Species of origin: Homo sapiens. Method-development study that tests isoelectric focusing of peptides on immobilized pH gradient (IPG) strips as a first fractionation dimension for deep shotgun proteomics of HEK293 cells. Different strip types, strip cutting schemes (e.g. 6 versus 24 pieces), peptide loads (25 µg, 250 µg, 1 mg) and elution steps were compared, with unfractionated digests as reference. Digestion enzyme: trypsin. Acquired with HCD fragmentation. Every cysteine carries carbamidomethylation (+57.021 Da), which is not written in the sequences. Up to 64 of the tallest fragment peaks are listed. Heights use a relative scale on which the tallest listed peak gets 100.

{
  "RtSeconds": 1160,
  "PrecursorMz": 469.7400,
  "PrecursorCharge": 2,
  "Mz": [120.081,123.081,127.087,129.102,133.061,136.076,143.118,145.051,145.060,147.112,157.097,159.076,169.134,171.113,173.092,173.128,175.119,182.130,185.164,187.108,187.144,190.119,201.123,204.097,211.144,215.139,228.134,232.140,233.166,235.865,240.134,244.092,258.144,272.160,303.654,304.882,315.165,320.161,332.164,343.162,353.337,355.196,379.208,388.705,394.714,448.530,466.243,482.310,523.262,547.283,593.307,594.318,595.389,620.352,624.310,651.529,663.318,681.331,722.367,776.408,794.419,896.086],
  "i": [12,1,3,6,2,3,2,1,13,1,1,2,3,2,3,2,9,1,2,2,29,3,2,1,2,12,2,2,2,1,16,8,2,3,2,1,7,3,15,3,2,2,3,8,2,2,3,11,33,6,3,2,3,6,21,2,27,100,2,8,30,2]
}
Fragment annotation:
120.08: imm. F
143.12: internal LG-CO
145.06: b1
159.08: internal GT
171.11: internal LG
175.12: y1
232.14: y2
240.13: b2-H2O
258.14: b2
272.16: internal LGT
303.65: y6-H2O 2+
315.17: b3
332.16: y7-H2O 2+
379.21: y3
388.71: y8-H2O 2+
466.24: y4
523.26: y5
624.31: y6
663.32: y7-H2O
681.33: y7
776.41: y8-H2O
794.42: y8
Leading candidate: [+43.0058]-TLGTGSFGR
Est. probability: 0.99
Other possibilities: none
Modifications: carbamylation on the N-terminus; Elemental formula: C39H63N13O14; Calculated monoisotopic mass: 937.4617 Da; Precursor mass error: +3.9 ppm; Share of listed intensity explained: 69%; Backbone bonds with an ion: 8 of 8; Measured neutral mass: 937.465 Da